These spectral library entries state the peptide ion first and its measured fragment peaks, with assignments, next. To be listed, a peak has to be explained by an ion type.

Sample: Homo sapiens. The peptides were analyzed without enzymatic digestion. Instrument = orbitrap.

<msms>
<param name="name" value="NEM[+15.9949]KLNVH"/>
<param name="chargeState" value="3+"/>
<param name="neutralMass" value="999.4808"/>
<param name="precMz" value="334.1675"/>
<m_z>156.077 369.188 482.274 255.146 757.403 352.162 610.370</m_z>
<i>1.00 0.15 0.15 0.14 0.11 0.06 0.04</i>
<ion>"y1" "y3" "y4" "y2" "y6" "y3-NH3" "y5"</ion>
</msms>
Certainty: confident

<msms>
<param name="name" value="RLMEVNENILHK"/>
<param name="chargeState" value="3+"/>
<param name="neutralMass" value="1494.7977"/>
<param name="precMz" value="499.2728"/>
<m_z>530.277 129.103 401.234 502.282 629.345 147.113 284.173 743.390 130.087 266.162 601.350 270.194 397.257 986.475 624.391 872.433 373.239 969.452</m_z>
<i>1.00 0.69 0.25 0.25 0.24 0.19 0.19 0.16 0.14 0.12 0.11 0.10 0.09 0.09 0.08 0.07 0.07 0.07</i>
<ion>"b4" "y1-H2O" "b3" "a4" "b5" "y1" "y2" "b6" "y1-NH3" "y2-H2O" "a5" "b2" "y3" "b8" "y5" "b7" "a3" "b8-NH3"</ion>
</msms>
Certainty: confident

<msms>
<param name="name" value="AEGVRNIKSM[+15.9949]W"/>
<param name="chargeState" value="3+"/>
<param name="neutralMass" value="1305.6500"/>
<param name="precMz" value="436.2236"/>
<m_z>173.093 159.092 1042.581 1106.581 1171.624 205.098 201.088 512.332 288.135 1235.628 1038.571 427.243 352.133 313.200</m_z>
<i>1.00 0.64 0.62 0.47 0.28 0.26 0.26 0.23 0.21 0.14 0.12 0.12 0.09 0.07</i>
<ion>"a2" "imm(W)" "y9-CH4SO" "y9" "y10-CH4SO" "y1" "b2" "int(RNIK)" "y2-CH4SO" "y10" "b10-CH4SO" "int(GVRN)" "y2" "int(GVR)"</ion>
</msms>
Certainty: confident

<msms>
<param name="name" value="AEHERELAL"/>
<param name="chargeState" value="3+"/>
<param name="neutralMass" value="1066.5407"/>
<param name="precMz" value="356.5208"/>
<m_z>752.334 837.422 724.340 865.416 132.102 552.254 623.289 173.092 423.211 201.087 415.197 528.279</m_z>
<i>1.00 0.61 0.52 0.26 0.25 0.25 0.23 0.14 0.06 0.06 0.03 0.02</i>
<ion>"b6" "a7" "a6" "b7" "y1" "int(EHER)" "b5" "a2" "int(HER)" "b2" "int(ERE)" "int(EREL)"</ion>
</msms>
Certainty: probable